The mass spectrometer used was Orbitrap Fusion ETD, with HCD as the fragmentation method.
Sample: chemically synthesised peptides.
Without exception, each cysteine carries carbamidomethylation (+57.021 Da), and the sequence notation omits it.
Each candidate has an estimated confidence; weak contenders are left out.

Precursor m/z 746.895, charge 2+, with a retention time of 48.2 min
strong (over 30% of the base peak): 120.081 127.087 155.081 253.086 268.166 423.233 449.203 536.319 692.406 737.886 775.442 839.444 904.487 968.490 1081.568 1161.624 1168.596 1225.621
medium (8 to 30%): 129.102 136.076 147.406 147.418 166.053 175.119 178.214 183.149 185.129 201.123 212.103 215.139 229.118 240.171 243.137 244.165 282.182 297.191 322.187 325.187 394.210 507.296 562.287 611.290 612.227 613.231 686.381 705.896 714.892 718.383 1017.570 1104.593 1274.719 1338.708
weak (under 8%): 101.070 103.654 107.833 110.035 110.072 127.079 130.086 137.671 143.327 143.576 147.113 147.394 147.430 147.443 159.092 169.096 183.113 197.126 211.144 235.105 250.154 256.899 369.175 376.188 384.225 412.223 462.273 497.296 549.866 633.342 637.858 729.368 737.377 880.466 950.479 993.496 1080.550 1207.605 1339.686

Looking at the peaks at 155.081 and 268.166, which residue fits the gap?
With a residue mass of 113.084, leucine or isoleucine (L/I) matches the gap of 113.085.

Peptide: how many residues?
The peptide has 14 residues.

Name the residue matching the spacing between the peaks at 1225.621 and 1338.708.
The gap comes to 113.087. The residue that fits is leucine or isoleucine (L/I), residue mass 113.084.

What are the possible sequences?
1) GPLGSLEM(ox)GVLTFR (prob. 0.99)

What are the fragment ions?
175.119 is y1, 322.187 is y2, 423.233 is y3, 536.319 is y4, 692.406 is y6, 839.444 is y7, 968.490 is y8, 1081.568 is y9, 1168.596 is y10, 1225.621 is y11, 1338.708 is y12, 718.383 is y13(2+), 155.081 is b2, 268.166 is b3, 325.187 is b4, 412.223 is b5, 775.442 is y7-CH4SO, 904.487 is y8-CH4SO, 950.479 is y8-H2O, 1017.570 is y9-CH4SO, 1104.593 is y10-CH4SO, 1161.624 is y11-CH4SO, 1207.605 is y11-H2O, 1274.719 is y12-CH4SO, 686.381 is y13-CH4SO(2+), 250.154 is b3-H2O, 394.210 is b5-H2O, 507.296 is b6-H2O, 737.377 is b8-CH4SO, 127.087 is a2, 240.171 is a3, 297.191 is a4, 384.225 is a5, 714.892 is precursor-CH4SO(2+), 737.886 is precursor-H2O(2+), 183.113 is internal SL-H2O, 183.149 is internal PL-CO, 197.126 is internal LT-H2O, 201.123 is internal SL, 211.144 is internal PL, 215.139 is internal LT, 243.137 is internal LE, 120.081 is immonium F

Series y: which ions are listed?
y1, y2, y3, y4, y6, y7, y8, y9, y10, y11, y12 and y13.